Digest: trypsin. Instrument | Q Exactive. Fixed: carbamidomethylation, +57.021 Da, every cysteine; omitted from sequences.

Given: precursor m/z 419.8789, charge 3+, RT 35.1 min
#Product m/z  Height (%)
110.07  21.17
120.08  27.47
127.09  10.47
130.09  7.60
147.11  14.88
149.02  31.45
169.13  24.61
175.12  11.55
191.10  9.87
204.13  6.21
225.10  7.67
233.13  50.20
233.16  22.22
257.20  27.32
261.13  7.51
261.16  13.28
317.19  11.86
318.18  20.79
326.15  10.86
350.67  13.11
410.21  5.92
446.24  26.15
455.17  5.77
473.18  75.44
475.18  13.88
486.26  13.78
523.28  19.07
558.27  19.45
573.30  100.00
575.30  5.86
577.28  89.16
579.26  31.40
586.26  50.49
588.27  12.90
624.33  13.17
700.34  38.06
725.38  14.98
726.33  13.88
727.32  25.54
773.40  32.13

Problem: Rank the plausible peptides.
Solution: HSTM[Oxidation]LVGPTGGGK (confident, 99%)

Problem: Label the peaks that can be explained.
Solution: {"H immonium": 110.07, "y1-NH3": 130.09, "y1": 147.11, "y2": 204.13, "b2": 225.10, "y3": 261.16, "y4": 318.18, "b3": 326.15, "b4-H2O": 455.17, "b4": 473.18, "a5": 558.27, "y7": 573.30, "b5": 586.26}

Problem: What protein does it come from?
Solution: Dynein-1, subspecies f (Dhc98D, Q9VAV5), residues 2651 to 2663.

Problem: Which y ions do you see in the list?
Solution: y1, y2, y3, y4 and y7.

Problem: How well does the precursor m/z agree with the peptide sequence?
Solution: The error is -2.7 ppm, given a calculated m/z of 419.8801.

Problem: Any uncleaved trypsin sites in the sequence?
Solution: Zero.